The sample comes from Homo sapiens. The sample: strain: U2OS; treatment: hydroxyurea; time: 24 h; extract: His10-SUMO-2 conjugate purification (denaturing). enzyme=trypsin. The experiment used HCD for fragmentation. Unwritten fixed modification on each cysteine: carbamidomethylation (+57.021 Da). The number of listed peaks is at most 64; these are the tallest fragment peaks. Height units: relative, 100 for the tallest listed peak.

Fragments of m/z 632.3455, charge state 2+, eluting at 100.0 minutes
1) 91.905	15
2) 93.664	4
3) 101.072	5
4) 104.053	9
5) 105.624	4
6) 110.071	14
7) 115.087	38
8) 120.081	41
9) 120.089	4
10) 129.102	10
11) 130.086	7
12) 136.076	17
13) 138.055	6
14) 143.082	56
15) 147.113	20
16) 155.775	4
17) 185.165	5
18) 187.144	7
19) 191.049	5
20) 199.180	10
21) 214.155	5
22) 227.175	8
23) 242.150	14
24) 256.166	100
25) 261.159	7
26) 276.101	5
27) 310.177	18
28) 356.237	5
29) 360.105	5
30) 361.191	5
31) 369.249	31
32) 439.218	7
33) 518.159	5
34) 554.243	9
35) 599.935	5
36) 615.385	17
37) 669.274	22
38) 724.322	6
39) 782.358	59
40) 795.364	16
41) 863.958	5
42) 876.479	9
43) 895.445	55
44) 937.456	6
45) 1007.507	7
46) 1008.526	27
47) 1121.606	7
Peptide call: [Carbamyl]-VLLLIDDEYK
How sure: firm, 99%
Elemental formula: C58H94N12O19 | Bonds covered: 9 of 9 | Protein match: ER membrane protein complex subunit 1 (EMC1, Q8N766) | Organism: Homo sapiens
Annotation: y1 147.113, y2 310.177, y3 439.218, y4 554.243, y5 669.274, y6 782.358, y7 895.445, y8 1008.526, y9 1121.606, b1 143.082, b2 256.166, b3 369.249, y1-H2O 129.102, y1-NH3 130.086, a1 115.087, LL-CO internal 199.180, LL internal 227.175, DDE internal 360.105, imm(Y) 136.076